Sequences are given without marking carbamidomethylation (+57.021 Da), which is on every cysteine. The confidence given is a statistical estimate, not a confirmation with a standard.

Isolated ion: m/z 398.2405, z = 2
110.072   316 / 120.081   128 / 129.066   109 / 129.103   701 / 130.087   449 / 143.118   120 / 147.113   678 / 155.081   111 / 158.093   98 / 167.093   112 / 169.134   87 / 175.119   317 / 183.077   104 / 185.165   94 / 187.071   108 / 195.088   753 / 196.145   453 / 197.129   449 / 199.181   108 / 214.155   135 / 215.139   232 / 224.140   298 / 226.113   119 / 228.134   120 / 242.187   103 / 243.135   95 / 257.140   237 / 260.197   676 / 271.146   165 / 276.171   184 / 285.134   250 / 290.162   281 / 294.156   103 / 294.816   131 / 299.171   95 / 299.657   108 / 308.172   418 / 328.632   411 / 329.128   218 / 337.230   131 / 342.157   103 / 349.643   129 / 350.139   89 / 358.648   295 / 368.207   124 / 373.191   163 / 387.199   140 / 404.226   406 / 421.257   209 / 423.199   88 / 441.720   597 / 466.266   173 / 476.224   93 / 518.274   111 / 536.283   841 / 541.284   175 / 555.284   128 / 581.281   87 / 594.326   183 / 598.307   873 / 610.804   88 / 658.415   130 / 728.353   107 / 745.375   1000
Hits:
1. HGIIDLK [75%]
2. HGLLDLK [20%]
I/L variants: identical fragment masses.
Neutral mass: 794.466 Da
Ions assigned for the leading candidate: b_5+ at 536.283, b_2+ at 195.088, y_1-H2O+ at 129.103, y_1+ at 147.113, y_2+ at 260.197, y_1-NH3+ at 130.087, b_3+ at 308.172, imm(H) at 110.072, b_3-H2O+ at 290.162, b_4+ at 421.257, y_6+ at 658.415, a_2+ at 167.093, b_5-H2O+ at 518.274, y_2-H2O+ at 242.187

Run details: Organism(s): Moorella thermoacetica ATCC 39073. Sample details: strain: ATCC 39073. The proteins underwent trypsin digestion. Instrument used: Orbitrap Fusion Lumos. Fragmentation used: HCD.